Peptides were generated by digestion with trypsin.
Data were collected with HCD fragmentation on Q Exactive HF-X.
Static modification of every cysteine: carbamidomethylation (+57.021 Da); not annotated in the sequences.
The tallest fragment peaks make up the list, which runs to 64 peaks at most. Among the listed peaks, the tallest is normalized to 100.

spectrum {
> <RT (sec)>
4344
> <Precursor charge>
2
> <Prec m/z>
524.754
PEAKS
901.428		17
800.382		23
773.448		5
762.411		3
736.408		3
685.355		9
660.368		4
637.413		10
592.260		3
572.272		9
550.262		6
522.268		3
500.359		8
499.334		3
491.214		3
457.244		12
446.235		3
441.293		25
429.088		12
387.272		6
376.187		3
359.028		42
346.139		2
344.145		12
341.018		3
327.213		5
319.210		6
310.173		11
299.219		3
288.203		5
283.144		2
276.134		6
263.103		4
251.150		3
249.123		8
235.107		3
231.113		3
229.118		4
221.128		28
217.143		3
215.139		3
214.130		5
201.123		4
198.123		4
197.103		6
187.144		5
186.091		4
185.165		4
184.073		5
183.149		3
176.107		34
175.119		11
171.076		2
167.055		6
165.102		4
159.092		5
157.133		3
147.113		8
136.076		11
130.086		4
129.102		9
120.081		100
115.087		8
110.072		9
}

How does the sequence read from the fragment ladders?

Converting the precursor at m/z 524.754 (2+) to neutral mass gives 1047.493 Da.

From the C-terminus, the y series, with water plus one proton (19.018) as its origin:
y1 147.113: +128.095 = K
y2 310.173: +163.060 = Y
y3 457.244: +147.071 = F
y4 572.272: +115.028 = D
y5 685.355: +113.083 = L/I
y6 800.382: +115.027 = D
y7 901.428: +101.046 = T
Beyond the last y ion, up to the whole peptide (MH+): 147.07 = F

The b series is read from the N-terminus and starts from a proton (1.007):
b2 249.123: +248.116 = maybe F + T; order not shown
b? 592.260: +343.137 = a gap of unknown composition
Whole peptide (MH+, less water) minus the last b ion: 438.23 = a gap of unknown composition

Peptide: FTDIDFYK | calculated mass: 1047.491 Da. Caveat: nothing in these steps tells L from I.

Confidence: 0.99
Marked peaks: imm. F 120.081, a2 221.128, y6 800.382, y7 901.428, y3 457.244, internal DID 344.145, imm. Y 136.076, y2 310.173, y4 572.272, y1-H2O 129.102, y5 685.355, y1 147.113, b2 249.123, internal DF 263.103, internal DI 229.118, internal DI-CO 201.123, y1-NH3 130.086, internal DIDF 491.214, b5 592.260, b2-H2O 231.113, internal DF-CO 235.107, internal IDF 376.187, b3-H2O 346.139